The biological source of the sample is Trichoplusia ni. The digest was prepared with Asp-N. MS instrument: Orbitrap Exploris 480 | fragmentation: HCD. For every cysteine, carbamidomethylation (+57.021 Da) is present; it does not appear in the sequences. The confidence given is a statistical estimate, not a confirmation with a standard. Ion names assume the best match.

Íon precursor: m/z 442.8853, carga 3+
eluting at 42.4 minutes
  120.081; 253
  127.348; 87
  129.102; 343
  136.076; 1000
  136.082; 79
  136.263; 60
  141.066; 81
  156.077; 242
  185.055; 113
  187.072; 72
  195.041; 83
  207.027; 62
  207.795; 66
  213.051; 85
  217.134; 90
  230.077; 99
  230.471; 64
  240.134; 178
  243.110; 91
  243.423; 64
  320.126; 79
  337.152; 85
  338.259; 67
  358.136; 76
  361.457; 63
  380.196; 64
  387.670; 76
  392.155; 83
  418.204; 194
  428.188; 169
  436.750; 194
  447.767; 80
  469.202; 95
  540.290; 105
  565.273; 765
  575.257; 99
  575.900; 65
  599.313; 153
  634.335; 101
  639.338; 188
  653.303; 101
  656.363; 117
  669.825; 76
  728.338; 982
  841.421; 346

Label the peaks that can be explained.
418.204 = y_4, 565.273 = y_5, 728.338 = y_6, 841.421 = y_7, 230.077 = b_2, 358.136 = b_3, 599.313 = b_5, 187.072 = y_2-H2O, 540.290 = y_9-H2O²⁺, 213.051 = b_2-NH3, 469.202 = b_4-NH3, 243.110 = internal-NQ, 120.081 = F immonium, 136.076 = Y immonium

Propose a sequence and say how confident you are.
DNQKIYFRGEG
ID confidence: confident